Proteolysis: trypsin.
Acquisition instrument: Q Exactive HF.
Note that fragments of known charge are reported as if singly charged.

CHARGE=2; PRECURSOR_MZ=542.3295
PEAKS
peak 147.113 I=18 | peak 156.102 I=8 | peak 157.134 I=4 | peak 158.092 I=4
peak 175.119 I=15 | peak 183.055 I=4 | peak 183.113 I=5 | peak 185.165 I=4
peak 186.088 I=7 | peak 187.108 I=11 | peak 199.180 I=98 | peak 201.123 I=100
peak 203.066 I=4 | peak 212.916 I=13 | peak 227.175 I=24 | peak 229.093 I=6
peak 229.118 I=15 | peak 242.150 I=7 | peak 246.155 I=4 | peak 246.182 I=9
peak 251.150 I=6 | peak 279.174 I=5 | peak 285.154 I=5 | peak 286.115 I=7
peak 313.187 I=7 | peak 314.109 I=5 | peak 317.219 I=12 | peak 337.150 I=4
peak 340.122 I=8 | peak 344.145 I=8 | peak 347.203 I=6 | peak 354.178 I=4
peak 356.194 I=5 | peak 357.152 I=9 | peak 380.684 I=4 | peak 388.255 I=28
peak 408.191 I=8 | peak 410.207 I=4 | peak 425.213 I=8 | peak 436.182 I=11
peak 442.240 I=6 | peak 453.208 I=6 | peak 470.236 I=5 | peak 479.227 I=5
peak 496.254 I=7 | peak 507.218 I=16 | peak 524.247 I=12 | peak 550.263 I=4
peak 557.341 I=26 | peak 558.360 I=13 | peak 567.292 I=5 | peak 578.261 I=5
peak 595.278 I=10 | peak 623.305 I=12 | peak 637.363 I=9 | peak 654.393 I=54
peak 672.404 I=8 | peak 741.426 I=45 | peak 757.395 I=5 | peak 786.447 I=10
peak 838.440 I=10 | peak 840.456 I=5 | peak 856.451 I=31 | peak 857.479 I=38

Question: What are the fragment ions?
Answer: y1+ at 147.113; a2+ at 199.180; b2+ at 227.175; int(GIA) at 242.150; y2+ at 246.182; int(NGI) at 285.154; int(NNG) at 286.115; int(GIAA) at 313.187; y3+ at 317.219; int(NGIA) at 356.194; int(ANNG) at 357.152; y4+ at 388.255; y6+ at 558.360; y7+ at 672.404; y8+ at 786.447; y9-NH3+ at 840.456; y9+ at 857.479

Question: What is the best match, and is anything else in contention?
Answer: LIANNGIAAVK
How sure: confident

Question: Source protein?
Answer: Acetyl-CoA carboxylase 1 (ACACA, Q13085), residues 122 to 132; the same sequence is also encoded elsewhere (other genes: 1).

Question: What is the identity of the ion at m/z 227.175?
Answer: At m/z 227.175: b2+, corresponding to the first 2 residues (LI), charge 1+.